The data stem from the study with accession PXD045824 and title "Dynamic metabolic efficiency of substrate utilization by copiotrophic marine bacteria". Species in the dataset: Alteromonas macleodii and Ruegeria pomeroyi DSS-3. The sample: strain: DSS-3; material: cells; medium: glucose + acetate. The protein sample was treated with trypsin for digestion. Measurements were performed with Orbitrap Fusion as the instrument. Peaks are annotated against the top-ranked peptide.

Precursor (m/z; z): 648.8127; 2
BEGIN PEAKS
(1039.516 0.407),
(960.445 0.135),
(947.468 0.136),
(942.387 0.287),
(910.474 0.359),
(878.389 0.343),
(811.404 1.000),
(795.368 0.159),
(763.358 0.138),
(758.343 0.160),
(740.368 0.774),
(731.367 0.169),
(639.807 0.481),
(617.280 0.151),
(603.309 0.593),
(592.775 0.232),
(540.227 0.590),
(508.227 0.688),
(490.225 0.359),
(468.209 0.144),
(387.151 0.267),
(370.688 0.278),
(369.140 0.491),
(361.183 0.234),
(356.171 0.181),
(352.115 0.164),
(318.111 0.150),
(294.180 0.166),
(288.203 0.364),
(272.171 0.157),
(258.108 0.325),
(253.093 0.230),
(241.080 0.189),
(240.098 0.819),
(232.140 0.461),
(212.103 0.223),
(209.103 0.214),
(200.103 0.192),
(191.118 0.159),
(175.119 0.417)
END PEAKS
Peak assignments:
175.119  y1+
209.103  internal-AH
232.140  y2+
240.098  b2-H2O+
241.080  b2-NH3+
258.108  b2+
361.183  y3+
369.140  b3-H2O+
370.688  y6++
387.151  b3+
468.209  b4-H2O+
490.225  y4+
540.227  b5-NH3+
603.309  y5+
639.807  p-H2O++
740.368  y6+
811.404  y7+
910.474  y8+
1039.516  y9+
Assignment: EQEVAHLEEGR (confidence 99%)
PTMs: none | Elemental formula: C53H85N17O21 | Precursor mass error: +0.2 ppm | Cleavages seen: 9 of 10 | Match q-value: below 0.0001 | Protein match: Propionate--CoA ligase (prpE, Q5LPB4) | Precursor neutral mass: 1295.611 Da